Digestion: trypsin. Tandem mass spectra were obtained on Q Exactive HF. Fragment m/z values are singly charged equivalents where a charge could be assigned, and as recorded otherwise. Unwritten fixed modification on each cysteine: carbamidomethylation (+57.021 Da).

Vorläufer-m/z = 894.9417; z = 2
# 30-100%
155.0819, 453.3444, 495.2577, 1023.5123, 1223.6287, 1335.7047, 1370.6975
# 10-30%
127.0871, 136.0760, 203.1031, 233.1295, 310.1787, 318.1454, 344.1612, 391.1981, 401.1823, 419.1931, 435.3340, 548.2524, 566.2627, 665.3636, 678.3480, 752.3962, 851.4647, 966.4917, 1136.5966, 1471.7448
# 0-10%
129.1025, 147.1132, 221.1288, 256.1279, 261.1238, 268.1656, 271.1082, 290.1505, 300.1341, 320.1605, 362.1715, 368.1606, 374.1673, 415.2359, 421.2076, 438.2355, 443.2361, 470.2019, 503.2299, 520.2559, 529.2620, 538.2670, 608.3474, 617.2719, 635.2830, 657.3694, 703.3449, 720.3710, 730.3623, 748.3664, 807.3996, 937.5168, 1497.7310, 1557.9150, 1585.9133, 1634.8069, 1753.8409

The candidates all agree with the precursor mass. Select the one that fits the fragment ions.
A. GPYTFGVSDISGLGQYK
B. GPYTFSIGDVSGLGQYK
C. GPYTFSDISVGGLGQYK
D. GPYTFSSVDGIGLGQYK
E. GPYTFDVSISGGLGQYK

B. Match counts for b and y ions: 15 for A, 19 for B, 15 for C, 15 for D and 14 for E.

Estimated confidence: confident, 99%
Fragment matches: y10 1023.5123, y12 1223.6287, b2 155.0819, y4 495.2577, y13 1370.6975, y7 752.3962, y8 851.4647, y11 1136.5966, internal PYT-H2O 344.1612, b3 318.1454, y6 665.3636, b5 566.2627, b4-H2O 401.1823, immonium Y 136.0760, a2 127.0871, y14 1471.7448, b4 419.1931, b5-H2O 548.2524, y9 966.4917, y2 310.1787, internal PY-CO 233.1295, a4 391.1981, a3 290.1505, b3-H2O 300.1341, a5 538.2670, internal PYT 362.1715, y15 1634.8069, y5 608.3474, b6-H2O 635.2830, internal PY 261.1238, y3 438.2355, y3-NH3 421.2076, y1 147.1132, y1-H2O 129.1025, b7-H2O 748.3664